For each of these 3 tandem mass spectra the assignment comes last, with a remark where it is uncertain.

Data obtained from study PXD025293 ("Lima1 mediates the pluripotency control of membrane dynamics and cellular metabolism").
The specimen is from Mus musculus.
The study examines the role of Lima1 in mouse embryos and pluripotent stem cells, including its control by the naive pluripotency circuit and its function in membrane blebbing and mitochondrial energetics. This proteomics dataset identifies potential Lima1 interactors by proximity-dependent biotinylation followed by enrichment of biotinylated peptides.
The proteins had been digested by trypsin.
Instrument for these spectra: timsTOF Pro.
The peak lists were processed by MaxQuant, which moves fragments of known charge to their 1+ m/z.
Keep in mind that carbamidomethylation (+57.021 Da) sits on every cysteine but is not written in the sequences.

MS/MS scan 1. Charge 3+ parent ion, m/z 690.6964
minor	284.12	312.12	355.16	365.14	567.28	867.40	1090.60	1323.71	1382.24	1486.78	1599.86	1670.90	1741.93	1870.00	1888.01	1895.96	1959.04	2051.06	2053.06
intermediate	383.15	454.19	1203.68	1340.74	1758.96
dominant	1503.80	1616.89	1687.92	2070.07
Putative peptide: [Glu->pyro-Glu]-EAEAAIYHLQLFEELRR
Confidence: 0.90
Other candidates: none found
Theoretical neutral mass: 2069.0694 Da
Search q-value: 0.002
Protein's organism: Mus musculus
Measured neutral mass: 2069.067 Da
Residues whose order the peaks leave open: Q10-R16
Annotation:
* 2070.07 = precursor
* 1503.80 = y11
* 1616.89 = y12
* 1687.92 = y13
* 1758.96 = y14
* 1340.74 = y10
* 383.15 = b4
* 454.19 = b5
* 1203.68 = y9
* 312.12 = b3
* 1888.01 = y15
* 1090.60 = y8
* 567.28 = b6
* 1870.00 = y15-H2O
* 1670.90 = y13-NH3
* 1486.78 = y11-NH3
* 355.16 = a4
* 1895.96 = b16
* 1323.71 = y10-NH3
* 1741.93 = y14-NH3
* 867.40 = b8
* 284.12 = a3
* 1599.86 = y12-NH3
* 365.14 = b4-H2O
* 1959.04 = y16

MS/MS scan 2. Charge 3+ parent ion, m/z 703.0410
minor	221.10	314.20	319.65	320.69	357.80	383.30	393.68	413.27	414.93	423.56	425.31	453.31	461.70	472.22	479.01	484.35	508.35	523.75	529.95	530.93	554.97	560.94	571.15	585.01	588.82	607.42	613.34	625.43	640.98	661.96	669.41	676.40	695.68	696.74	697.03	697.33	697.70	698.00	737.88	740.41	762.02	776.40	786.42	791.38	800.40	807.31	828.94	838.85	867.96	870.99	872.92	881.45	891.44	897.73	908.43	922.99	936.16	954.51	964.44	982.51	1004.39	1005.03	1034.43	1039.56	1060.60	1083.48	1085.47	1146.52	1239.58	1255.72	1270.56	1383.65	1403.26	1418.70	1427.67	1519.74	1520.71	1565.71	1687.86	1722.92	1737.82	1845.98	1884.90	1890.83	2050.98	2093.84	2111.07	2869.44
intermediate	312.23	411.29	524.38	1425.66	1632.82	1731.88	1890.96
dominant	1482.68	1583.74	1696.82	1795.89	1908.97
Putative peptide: VVIVLTGWRPGSGFTNTM[Oxidation]R
Confidence: 0.80
Other candidates: VVIVLTGWRP[Oxidation]GSGFTNTMR, probability 0.15
The peaks do not settle the modification site.
Protein's organism: Mus musculus
Measured neutral mass: 2106.101 Da
Annotation, taking the likeliest candidate:
* 1696.82 = y15
* 1908.97 = y17
* 1583.74 = y14
* 1795.89 = y16
* 1482.68 = y13
* 312.23 = b3
* 1632.82 = y15-CH4SO
* 411.29 = b4
* 1425.66 = y12
* 1890.96 = y17-H2O
* 1731.88 = y16-CH4SO
* 524.38 = b5
* 1239.58 = y11
* 1519.74 = y14-CH4SO
* 425.31 = internal-VIVL
* 625.43 = b6
* 697.03 = precursor-H2O(3+)
* 1565.71 = y14-H2O
* 607.42 = b6-H2O
* 383.30 = a4
* 1083.48 = y10
* 319.65 = y5(2+)
* 314.20 = internal-VLT

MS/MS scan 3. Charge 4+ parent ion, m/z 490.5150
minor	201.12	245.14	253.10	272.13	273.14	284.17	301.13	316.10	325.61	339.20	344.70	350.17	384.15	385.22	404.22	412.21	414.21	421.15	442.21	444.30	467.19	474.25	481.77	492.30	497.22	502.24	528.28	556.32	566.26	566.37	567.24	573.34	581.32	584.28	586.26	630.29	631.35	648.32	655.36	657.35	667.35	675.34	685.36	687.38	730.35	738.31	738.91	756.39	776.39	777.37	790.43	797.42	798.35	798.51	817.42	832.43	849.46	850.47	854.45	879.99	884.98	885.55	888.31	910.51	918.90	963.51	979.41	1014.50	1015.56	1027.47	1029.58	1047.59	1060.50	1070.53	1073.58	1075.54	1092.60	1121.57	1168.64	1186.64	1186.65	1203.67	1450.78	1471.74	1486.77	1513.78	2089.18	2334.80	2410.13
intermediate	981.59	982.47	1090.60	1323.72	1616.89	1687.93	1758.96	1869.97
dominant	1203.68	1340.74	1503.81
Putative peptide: AEAAIYHLQLFEELRR
Confidence: 0.99
Other candidates: none found
Theoretical neutral mass: 1958.0374 Da
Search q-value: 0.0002
Protein's organism: Mus musculus
Measured neutral mass: 1958.031 Da
Residues whose order the peaks leave open: A1-E2, F11-E12, L14-R16
Annotation:
* 1340.74 = y10
* 1503.81 = y11
* 1203.68 = y9
* 1616.89 = y12
* 1090.60 = y8
* 1687.93 = y13
* 1323.72 = y10-NH3
* 1758.96 = y14
* 1486.77 = y11-NH3
* 1073.58 = y8-NH3
* 301.13 = internal-YH
* 685.36 = y5-NH3
* 481.77 = y7(2+)
* 832.43 = y6-NH3
* 414.21 = internal-IYH
* 444.30 = y3
* 879.99 = y14(2+)
* 573.34 = y4
* 556.32 = y4-NH3
* 1186.65 = y9-NH3
* 849.46 = y6